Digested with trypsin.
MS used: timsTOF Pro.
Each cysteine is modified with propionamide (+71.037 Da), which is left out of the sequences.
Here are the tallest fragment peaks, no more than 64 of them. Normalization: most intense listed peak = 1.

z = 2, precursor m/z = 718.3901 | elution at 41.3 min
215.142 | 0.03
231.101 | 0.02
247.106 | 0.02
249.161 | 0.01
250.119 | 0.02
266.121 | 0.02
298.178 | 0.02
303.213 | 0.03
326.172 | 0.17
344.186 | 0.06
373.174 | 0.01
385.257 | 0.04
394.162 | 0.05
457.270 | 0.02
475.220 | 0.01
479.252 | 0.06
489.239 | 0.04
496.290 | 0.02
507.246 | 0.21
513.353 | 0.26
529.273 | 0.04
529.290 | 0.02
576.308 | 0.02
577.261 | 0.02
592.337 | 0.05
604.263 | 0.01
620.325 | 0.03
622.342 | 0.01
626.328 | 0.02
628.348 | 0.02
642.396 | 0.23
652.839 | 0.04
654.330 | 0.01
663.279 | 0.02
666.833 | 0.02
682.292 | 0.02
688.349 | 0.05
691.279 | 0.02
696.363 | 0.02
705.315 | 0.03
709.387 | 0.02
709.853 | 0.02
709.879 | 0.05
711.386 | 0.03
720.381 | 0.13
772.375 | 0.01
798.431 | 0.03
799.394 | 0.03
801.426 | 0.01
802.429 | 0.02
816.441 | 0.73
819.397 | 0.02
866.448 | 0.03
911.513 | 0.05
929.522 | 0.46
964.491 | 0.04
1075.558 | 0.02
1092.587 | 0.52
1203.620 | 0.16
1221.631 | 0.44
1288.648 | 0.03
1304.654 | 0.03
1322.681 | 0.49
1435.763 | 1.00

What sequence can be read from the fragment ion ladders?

Precursor at m/z 718.3901 and 2+, hence neutral mass 1434.766 Da.

y ladder as read from the C-terminus, with water plus a proton (19.018) as the base:
y2 303.213: +284.195 = tentatively K + R, order unknown
y4 513.353: +210.140 = tentatively L/I + P, order unknown
y5 642.396: +129.043 = E
y6 816.441: +174.045 = C(+71.04)
y7 929.522: +113.081 = L/I
y8 1092.587: +163.065 = Y
y9 1221.631: +129.044 = E
y10 1322.681: +101.050 = T
Spacing between the final y ion and MH+: 113.09 = L/I

b fragments, read from the N-terminus, starting with one proton (1.007):
b2 215.142: +214.135 = tentatively L/I + T, order unknown
b3 344.186: +129.044 = E
b4 507.246: +163.060 = Y
b5 620.325: +113.079 = L/I

Result: LTEYLCE(210.140 Da)(284.195 Da), incomplete where a mass is shown. Leu and Ile weigh the same, so both are written L.

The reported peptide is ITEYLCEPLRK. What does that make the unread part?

210.140: PL, 210.137 by calculation
284.195: RK, 284.196 by calculation
Peptide mass: 1434.754 Da (calculated).

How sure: firm, 99%
Ion assignments: prec (1435.763) | y6 (816.441) | y8 (1092.587) | y10 (1322.681) | y7 (929.522) | y9 (1221.631) | y4 (513.353) | y5 (642.396) | b4 (507.246) | b3-18 (326.172) | y9-18 (1203.620) | a4 (479.252) | b3 (344.186) | y7-18 (911.513) | a5 (592.337) | prec-17^2 (709.879) | int(TEY) (394.162) | b4-18 (489.239) | y10-18^2 (652.839) | y2 (303.213) | b2 (215.142) | b5 (620.325) | y10-18 (1304.654) | y6-18 (798.431) | y8-17 (1075.558) | prec-18^2 (709.387) | int(EPLR) (496.290)